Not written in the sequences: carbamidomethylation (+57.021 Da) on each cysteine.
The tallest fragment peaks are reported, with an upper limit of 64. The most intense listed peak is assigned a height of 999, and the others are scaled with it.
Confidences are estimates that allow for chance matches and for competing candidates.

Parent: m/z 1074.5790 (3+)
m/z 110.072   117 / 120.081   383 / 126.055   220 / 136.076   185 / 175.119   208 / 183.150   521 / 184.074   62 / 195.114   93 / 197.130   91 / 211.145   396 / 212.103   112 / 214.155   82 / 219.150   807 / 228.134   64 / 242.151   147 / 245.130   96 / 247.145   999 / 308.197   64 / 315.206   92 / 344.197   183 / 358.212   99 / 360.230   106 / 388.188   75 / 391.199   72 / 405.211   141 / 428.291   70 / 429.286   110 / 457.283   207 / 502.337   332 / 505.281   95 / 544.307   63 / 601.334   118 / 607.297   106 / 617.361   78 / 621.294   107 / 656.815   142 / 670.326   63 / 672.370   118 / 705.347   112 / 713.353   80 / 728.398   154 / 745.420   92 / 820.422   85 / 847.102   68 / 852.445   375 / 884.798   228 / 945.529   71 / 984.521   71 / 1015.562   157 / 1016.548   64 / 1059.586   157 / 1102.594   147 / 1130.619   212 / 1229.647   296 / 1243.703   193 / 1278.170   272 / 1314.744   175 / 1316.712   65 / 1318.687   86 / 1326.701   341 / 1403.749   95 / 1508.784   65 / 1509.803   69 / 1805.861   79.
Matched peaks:
175.119  y(1)
502.337  y(4)
617.361  y(5)
745.420  y(6)
945.529  y(8)
1059.586  y(9)
1130.619  y(10)
1243.703  y(11)
1314.744  y(12)
1229.647  y(23)^2+
1278.170  y(24)^2+
1326.701  y(25)^2+
247.145  b(2)
360.230  b(3)
457.283  b(4)
728.398  y(6)-NH3
219.150  a(2)
429.286  a(4)
183.150  internal IP-CO
195.114  internal PP
211.145  internal IP
212.103  internal PN
214.155  internal LQ-CO
242.151  internal LQ
308.197  internal PLP
505.281  internal PPPNV
110.072  imm. H
120.081  imm. F
Matches: {"FVIPLPPPNVTGALHCGHALANSLQDTLIR": "confident"}
Mods: only the fixed ones | Elemental formula: C145H233N41O40S | Precursor error: -0.9 ppm | Matched intensity: 63% | Source protein: Valine--tRNA ligase, mitochondrial (cyt-20, P28350) | Residues: 172-201 | Precursor neutral mass: 3220.715 Da

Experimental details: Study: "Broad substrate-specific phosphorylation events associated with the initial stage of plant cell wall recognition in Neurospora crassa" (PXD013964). The sample was obtained from Neurospora crassa. The proteins underwent trypsin digestion. The spectra were recorded on Q Exactive.